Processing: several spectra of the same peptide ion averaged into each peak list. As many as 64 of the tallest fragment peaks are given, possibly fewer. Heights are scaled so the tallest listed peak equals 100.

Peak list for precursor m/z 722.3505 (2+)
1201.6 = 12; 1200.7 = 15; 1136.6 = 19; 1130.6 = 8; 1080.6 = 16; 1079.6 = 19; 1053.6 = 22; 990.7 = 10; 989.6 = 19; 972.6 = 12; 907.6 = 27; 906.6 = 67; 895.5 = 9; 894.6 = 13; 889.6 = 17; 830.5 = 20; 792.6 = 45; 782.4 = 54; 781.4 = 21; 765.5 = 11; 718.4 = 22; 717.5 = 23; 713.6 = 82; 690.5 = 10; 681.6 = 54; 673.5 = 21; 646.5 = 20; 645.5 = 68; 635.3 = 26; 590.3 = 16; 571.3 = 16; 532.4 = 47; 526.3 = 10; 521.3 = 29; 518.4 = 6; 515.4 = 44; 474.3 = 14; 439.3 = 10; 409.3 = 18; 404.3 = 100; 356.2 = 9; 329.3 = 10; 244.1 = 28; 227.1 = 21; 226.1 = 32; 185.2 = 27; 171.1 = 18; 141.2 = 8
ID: QDFM[+15.9949]NFLQGLSK, almost certain, 99%
Monoisotopic mass: 1442.6864 Da
Explained intensity: 66%
Backbone bonds with an ion: 7 of 11
Residues whose order the peaks leave open: Q1-D2, G9-K12
Ions assigned: b(2)-H2O (226.1) | b(2) (244.1) | y(3)-H2O (329.3) | y(4) (404.3) | y(5)-NH3 (515.4) | y(9)-H2O^2 (518.4) | b(4)-NH3 (521.3) | y(5) (532.4) | b(5)-NH3 (635.3) | y(6) (645.5) | y(6) iso1 (646.5) | parent-H2O^2 (713.6) | b(6)-H2O (781.4) | b(6)-NH3 (782.4) | y(7) (792.6) | y(8)-NH3 (889.6) | y(8) (906.6) | y(8) iso1 (907.6) | y(9) (1053.6) | b(9)-H2O (1079.6) | b(9)-H2O iso1 (1080.6) | y(10) (1200.7) | y(10) iso1 (1201.6)

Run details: The sample comes from Zea mays. The technique used to fragment the peptides was HCD. MS2 resolution: low (0.5 m/z tolerance).